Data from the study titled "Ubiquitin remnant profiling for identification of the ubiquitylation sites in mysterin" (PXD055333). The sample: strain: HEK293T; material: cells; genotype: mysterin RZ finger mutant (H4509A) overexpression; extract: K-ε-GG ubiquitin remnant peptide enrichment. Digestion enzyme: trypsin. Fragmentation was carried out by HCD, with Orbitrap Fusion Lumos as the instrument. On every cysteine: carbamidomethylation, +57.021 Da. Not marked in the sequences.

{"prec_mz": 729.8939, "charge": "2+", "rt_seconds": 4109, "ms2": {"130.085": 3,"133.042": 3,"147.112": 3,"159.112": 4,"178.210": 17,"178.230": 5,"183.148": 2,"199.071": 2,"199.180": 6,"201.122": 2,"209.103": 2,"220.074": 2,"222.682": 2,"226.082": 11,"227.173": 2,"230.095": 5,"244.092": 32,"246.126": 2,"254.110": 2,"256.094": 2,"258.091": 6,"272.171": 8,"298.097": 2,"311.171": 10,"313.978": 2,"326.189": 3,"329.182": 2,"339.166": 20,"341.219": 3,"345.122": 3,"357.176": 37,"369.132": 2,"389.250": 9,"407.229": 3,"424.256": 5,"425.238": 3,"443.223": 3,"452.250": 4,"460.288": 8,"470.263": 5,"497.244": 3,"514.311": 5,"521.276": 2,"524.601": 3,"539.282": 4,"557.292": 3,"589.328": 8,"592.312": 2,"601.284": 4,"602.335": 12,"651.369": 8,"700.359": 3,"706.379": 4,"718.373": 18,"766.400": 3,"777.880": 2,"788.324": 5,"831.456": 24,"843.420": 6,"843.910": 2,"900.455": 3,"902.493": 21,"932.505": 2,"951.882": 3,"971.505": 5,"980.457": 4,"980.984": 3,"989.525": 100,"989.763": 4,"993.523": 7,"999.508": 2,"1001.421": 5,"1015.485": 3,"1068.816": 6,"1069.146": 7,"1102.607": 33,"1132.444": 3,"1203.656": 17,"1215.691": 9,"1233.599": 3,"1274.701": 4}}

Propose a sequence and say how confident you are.
1) ENLISALEEAK(gg)K - 99%

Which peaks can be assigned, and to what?
  130.09 y1-17
  147.11 y1
  199.18 int. LI-28
  201.12 int. IS
  226.08 b2-18
  227.17 int. LI
  244.09 b2
  329.18 a3
  339.17 b3-18
  341.22 int. NLI
  357.18 b3
  389.25 y2
  407.23 y6-18(2+)
  443.22 int. EAK(gg)
  452.25 b4-18
  460.29 y3
  470.26 b4
  539.28 b5-18
  557.29 b5
  589.33 y4
  700.36 y5-18
  718.37 y5
  831.46 y6
  902.49 y7
  989.53 y8
  1102.61 y9
  1215.69 y10

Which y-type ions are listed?
y1, y2, y3, y4, y5, y6, y7, y8, y9 and y10.

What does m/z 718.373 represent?
Ion: y5. m/z: 718.373. Corresponds to the last 5 residues (EEAKK), charge 1+.

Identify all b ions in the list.
b2, b3, b4 and b5.

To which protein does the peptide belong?
Trifunctional purine biosynthetic protein adenosine-3 (GART, P22102), residues 394 to 405.